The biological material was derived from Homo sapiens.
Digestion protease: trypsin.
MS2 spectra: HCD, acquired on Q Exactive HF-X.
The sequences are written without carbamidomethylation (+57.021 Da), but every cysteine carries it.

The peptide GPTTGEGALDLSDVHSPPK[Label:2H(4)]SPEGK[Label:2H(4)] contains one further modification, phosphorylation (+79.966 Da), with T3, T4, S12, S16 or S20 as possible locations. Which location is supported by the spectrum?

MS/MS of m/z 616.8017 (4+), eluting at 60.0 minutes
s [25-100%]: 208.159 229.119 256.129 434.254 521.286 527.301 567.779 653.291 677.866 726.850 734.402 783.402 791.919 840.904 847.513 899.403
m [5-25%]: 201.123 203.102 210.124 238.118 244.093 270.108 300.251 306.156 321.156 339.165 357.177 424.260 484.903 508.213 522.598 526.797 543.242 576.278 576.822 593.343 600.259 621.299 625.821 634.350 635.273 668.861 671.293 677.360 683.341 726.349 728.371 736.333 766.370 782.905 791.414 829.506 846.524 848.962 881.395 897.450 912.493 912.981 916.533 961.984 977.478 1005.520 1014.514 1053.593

Agreement with y(11)^2 at 625.821, y(12)^2 at 683.341 and y(9) at 1014.514 is found for S16 but not for S12. With the modification on S16 there is a fit to y(8)^2 at 424.260, y(5) at 521.286 and y(8) at 847.513; with it on S20 there is not. Judged by y(13)^2 at 726.850, y(14)^2 at 783.402 and y(15)^2 at 840.904, the fit is to S16 and not to T4. Position of the modification: S16. Written out: GPTTGEGALDLSDVHS[Phospho]PPK[Label:2H(4)]SPEGK[Label:2H(4)].

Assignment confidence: secure, 98%
Ion assignments:
847.513 → y(8)
677.866 → y(13)-H3PO4^2
791.919 → y(15)-H3PO4^2
726.850 → y(13)^2
527.301 → y(10)-H3PO4^2
653.291 → b(8)-H2O
208.159 → y(2)
783.402 → y(14)^2
434.254 → y(4)
840.904 → y(15)^2
256.129 → b(3)
899.403 → b(10)
734.402 → y(14)-H3PO4^2
229.119 → internal-LD
521.286 → y(5)
567.779 → y(10)-NH3^2
625.821 → y(11)^2
201.123 → internal-LS
244.093 → internal-GEG
424.260 → y(8)^2
683.341 → y(12)^2
357.177 → b(4)
339.165 → b(4)-H2O
881.395 → b(10)-H2O
634.350 → y(12)-H3PO4^2
671.293 → b(8)
829.506 → y(8)-H2O
912.493 → y(18)-H3PO4^2
916.533 → y(9)-H3PO4
897.450 → y(16)^2
1005.520 → y(20)-H3PO4^2
238.118 → b(3)-H2O
522.598 → y(14)^3
766.370 → b(9)-H2O
543.242 → b(6)
600.259 → b(7)
484.903 → y(13)^3
1053.593 → y(10)-H3PO4
1014.514 → y(9)
203.102 → internal-TT